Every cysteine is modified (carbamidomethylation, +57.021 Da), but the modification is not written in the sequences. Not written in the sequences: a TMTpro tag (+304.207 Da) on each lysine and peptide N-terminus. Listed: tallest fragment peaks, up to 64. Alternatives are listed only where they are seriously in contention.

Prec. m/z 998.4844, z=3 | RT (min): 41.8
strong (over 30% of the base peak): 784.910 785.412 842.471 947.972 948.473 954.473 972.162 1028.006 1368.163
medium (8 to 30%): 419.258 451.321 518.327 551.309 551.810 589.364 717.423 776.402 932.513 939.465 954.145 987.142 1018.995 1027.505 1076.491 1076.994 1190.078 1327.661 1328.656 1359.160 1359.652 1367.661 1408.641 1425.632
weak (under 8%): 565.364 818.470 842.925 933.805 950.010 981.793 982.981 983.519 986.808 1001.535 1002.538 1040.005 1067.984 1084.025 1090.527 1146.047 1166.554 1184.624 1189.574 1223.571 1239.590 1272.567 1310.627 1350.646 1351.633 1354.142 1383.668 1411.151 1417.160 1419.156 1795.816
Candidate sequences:
  NVAQTNS[Phospho]PNDNNRVQDYNNK (99%)
Elemental formula: C108[13C]14H196N35[15N]4O46P | Theoretical neutral mass: 2992.4285 Da | Share of listed intensity explained: 58% | Source protein: WD repeat-containing protein, putative (PF3D7_1410300, Q8ILZ2) | Species: Plasmodium falciparum | Precursor neutral mass: 2992.431 Da | Residues whose order the peaks leave open: P8-D10, N11-R13, V14-D16, Y17-N18
Annotated peaks: 451.32 -> y1, 565.36 -> y2, 842.47 -> y4, 1184.62 -> y7, 784.91 -> y10 2+, 947.97 -> y13 2+, 419.26 -> b1, 518.33 -> b2, 589.36 -> b3, 717.42 -> b4, 818.47 -> b5, 932.51 -> b6, 1425.63 -> b10, 1076.49 -> b16 2+, 776.40 -> y10-NH3 2+, 939.47 -> y13-NH3 2+, 1189.57 -> y18-H3PO4 2+, 1001.54 -> b7-H3PO4, 1327.66 -> b10-H3PO4, 1027.51 -> b16-H3PO4 2+, 1067.98 -> b16-NH3 2+, 785.41 -> y10 2+ isotope, 948.47 -> y13 2+ isotope, 1002.54 -> b7-H3PO4 isotope, 1076.99 -> b16 2+ isotope, 1190.08 -> y18-H3PO4 2+ isotope, 1328.66 -> b10-H3PO4 isotope

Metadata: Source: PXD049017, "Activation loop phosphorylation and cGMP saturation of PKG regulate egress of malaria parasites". Organism of origin: Plasmodium falciparum 3D7. Sample conditions: strain: 3D7; material: schizonts; treatment: compound 2 for 2 h then washout for 15 min; extract: phosphopeptides (SMOAC TiO2 and Fe-NTA), high pH reversed-phase fraction; tmt mix: PKG-GFP control, pkg T695A and pkg T695E lines (rapamycin treated), 3 biological x 2 technical replicates; fraction: 4. The protease here was trypsin. MS/MS on Orbitrap Eclipse, fragmentation by CID.